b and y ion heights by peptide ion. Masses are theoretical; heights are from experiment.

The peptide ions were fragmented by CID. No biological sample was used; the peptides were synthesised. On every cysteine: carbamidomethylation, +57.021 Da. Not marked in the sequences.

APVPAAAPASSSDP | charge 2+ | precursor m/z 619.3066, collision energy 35
[
231.098 7.0 [y2]
268.166 6.0 [b3]
405.162 9.0 [y4]
436.255 7.0 [b5]
492.194 5.0 [y5]
507.293 15.0 [b6]
563.231 11.0 [y6]
578.330 100.0 [b7]
660.284 82.0 [y7]
675.382 1.0 [b8]
731.321 15.0 [y8]
746.420 8.0 [b9]
802.358 11.0 [y9]
833.452 16.0 [b10]
873.395 1.0 [y10]
920.484 4.0 [b11]
970.448 16.0 [y11]
1007.516 12.0 [b12]
1122.543 71.0 [b13]
]

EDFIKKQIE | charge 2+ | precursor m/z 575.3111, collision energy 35
[
245.077 9.0 [b2]
261.145 12.0 [y2]
379.742 7.0 [y6^2+]
389.203 4.0 [y3]
392.145 18.0 [b3]
445.243 3.0 [b7^2+]
453.276 100.0 [y7^2+]
501.785 29.0 [b8^2+]
505.229 4.0 [b4]
510.790 32.0 [y8^2+]
517.298 20.0 [y4]
645.393 36.0 [y5]
758.477 21.0 [y6]
761.419 6.0 [b6]
889.478 7.0 [b7]
905.545 7.0 [y7]
1002.562 4.0 [b8]
]

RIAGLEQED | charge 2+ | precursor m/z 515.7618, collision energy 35
[
199.629 1.3 [b4^2+]
263.087 21.5 [y2]
320.692 2.5 [b6^2+]
341.230 1.3 [b3]
384.722 10.1 [b7^2+]
391.146 38.0 [y3]
398.251 3.8 [b4]
449.243 100.0 [b8^2+]
633.273 7.6 [y5]
640.378 49.4 [b6]
690.294 2.5 [y6]
768.436 65.8 [b7]
897.479 8.9 [b8]
]

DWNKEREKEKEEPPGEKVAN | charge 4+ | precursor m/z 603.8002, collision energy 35
[
204.098 1.0 [y2]
302.114 4.0 [b2]
357.693 7.0 [y7^2+]
406.219 70.0 [y8^2+]
415.201 2.0 [b6^2+]
416.156 1.0 [b3]
431.261 2.0 [y4]
448.562 2.0 [b10^3+]
479.723 3.0 [b7^2+]
485.588 5.0 [y13^3+]
491.576 3.0 [b11^3+]
535.262 48.0 [y10^2+]
544.251 7.0 [b4]
560.304 3.0 [y5]
566.941 89.0 [b13^3+]
580.636 3.0 [y15^3+]
608.291 2.0 [b9^2+]
617.325 15.0 [y6]
618.299 13.0 [b15^3+]
623.650 5.0 [y16^3+]
661.313 4.0 [b16^3+]
663.830 4.0 [y12^2+]
666.348 9.0 [y17^3+]
672.339 10.0 [b10^2+]
673.294 3.0 [b5]
704.362 15.0 [y18^3+]
714.378 45.0 [y7]
727.878 22.0 [y13^2+]
737.034 30.0 [b18^3+]
760.713 47.0 [b19^3+]
766.389 2.0 [y19^3+]
792.399 22.0 [y14^2+]
801.381 100.0 [b12^2+]
811.431 21.0 [y8]
849.908 6.0 [b13^2+]
934.971 1.0 [y16^2+]
958.438 1.0 [b7]
991.466 8.0 [b16^2+]
1056.040 1.0 [y18^2+]
]